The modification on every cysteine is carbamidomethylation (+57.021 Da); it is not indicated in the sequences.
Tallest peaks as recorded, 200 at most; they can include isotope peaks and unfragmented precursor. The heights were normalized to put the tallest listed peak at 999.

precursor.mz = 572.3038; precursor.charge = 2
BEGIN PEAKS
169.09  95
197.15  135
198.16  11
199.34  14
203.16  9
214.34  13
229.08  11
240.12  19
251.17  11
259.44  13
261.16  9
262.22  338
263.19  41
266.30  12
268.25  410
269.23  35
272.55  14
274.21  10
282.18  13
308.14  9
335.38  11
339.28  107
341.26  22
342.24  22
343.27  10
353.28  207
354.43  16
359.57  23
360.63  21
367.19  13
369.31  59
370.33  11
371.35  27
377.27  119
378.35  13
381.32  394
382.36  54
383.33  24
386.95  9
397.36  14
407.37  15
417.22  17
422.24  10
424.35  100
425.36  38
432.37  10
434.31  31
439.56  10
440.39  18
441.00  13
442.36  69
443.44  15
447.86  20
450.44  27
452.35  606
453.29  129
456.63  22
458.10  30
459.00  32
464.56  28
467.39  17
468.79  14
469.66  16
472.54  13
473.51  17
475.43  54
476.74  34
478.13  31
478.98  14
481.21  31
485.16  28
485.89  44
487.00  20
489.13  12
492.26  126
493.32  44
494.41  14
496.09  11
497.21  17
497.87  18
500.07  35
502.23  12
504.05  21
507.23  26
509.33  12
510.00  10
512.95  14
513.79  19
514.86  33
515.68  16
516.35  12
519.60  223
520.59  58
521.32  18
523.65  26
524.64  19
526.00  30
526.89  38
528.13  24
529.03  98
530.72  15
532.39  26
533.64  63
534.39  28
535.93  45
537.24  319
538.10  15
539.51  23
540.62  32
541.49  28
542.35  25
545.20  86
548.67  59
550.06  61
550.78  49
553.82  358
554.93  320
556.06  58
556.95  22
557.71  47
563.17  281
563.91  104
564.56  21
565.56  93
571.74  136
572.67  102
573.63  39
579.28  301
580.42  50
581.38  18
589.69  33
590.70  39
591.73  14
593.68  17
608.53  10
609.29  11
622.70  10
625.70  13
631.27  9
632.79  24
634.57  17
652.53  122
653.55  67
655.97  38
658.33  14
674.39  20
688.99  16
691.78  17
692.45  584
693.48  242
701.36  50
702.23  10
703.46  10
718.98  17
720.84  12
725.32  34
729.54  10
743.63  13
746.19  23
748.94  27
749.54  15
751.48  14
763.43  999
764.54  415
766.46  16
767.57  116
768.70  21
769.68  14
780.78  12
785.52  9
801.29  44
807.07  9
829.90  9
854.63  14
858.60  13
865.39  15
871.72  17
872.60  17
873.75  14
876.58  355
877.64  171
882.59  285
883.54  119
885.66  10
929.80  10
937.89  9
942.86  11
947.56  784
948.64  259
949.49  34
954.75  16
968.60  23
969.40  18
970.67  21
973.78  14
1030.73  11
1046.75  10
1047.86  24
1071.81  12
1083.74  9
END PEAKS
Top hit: PVAIAISDDSR [very strong, 99%]
Precursor error: -0.1 ppm | Bonds covered: 8 of 10 | Protein's organism: Acanthamoeba castellanii | Precursor neutral mass: 1142.593 Da | Cleavage: one end was not made by the enzyme
Identified fragments:
169.09 a(2)+
197.15 b(2)+
262.22 y(2)+
268.25 b(3)+
353.28 a(4)+
377.27 y(3)+
378.35 y(3)+ iso1
381.32 b(4)+
424.35 a(5)+
434.31 b(5)-H2O+
452.35 b(5)+
453.29 b(5)+ iso1
492.26 y(4)+
493.32 y(4)+ iso1
563.17 p-H2O++
565.56 b(6)+
579.28 y(5)+
580.42 y(5)+ iso1
652.53 b(7)+
653.55 b(7)+ iso1
674.39 y(6)-H2O+
692.45 y(6)+
693.48 y(6)+ iso1
763.43 y(7)+
764.54 y(7)+ iso1
767.57 b(8)+
768.70 b(8)+ iso1
876.58 y(8)+
877.64 y(8)+ iso1
882.59 b(9)+
883.54 b(9)+ iso1
947.56 y(9)+
948.64 y(9)+ iso1

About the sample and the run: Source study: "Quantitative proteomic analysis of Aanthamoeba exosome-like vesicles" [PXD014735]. Sample organism: Acanthamoeba castellanii. The sample: strain: ATCC 30010; material: extracellular vesicles from culture supernatant; medium: PYG medium (proteose peptone yeast extract glucose); extract: exosome-like vesicle protein, trypsin digest, desalted. Protein digestion was performed with trypsin. The fragmentation method was CID, and the measurements were made on LTQ Orbitrap. The fragment scans are low resolution (about ±0.5 m/z).